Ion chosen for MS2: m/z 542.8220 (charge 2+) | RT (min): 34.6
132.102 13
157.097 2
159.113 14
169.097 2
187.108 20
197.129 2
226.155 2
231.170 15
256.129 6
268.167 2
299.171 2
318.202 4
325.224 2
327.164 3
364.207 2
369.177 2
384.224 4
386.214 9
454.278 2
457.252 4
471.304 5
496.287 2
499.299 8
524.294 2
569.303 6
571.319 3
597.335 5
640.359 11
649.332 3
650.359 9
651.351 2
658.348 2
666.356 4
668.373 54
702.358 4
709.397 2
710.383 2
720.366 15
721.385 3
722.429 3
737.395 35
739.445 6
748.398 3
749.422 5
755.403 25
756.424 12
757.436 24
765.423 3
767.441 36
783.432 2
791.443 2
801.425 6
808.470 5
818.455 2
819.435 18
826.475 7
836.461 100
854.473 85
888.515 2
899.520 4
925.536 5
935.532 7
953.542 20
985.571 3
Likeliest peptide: VPKGNTAVSVL - very strong, 99%
Elemental formula: C48H85N13O15
Explained intensity: 63%
Cleavages seen: 9 of 10
Source protein: Secretory carrier-associated membrane protein 3 (SCAMP3, O14828)
Position in protein: 268-278
Protein's organism: Homo sapiens
Observed mass: 1083.629 Da
Assigned peaks:
- 132.102: y1
- 159.113: internal-VS-CO
- 169.097: internal-VS-H2O
- 187.108: internal-VS
- 197.129: b2
- 226.155: internal-PK
- 231.170: y2
- 299.171: b6(2+)
- 318.202: y3
- 325.224: b3
- 384.224: b8(2+)
- 496.287: b5
- 569.303: internal-PKGNTA
- 597.335: b6
- 650.359: b7-H2O
- 651.351: b7-NH3
- 668.373: b7
- 739.445: a8
- 767.441: b8
- 826.475: a9
- 836.461: b9-H2O
- 854.473: b9
- 888.515: y9
- 935.532: b10-H2O
- 953.542: b10
- 985.571: y10

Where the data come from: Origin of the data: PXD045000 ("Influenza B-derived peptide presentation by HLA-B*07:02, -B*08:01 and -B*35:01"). Organism(s): Homo sapiens. Recorded for this sample: strain: C1R.B*07:02; material: B-lymphoblastoid cells; genotype: transfected with HLA-B*07:02; treatment: uninfected; extract: HLA class I peptides immunopurified with W6/32 antibody; fraction: pool 5. Undigested sample; no protease applied. Mass spectrometer used: Q Exactive.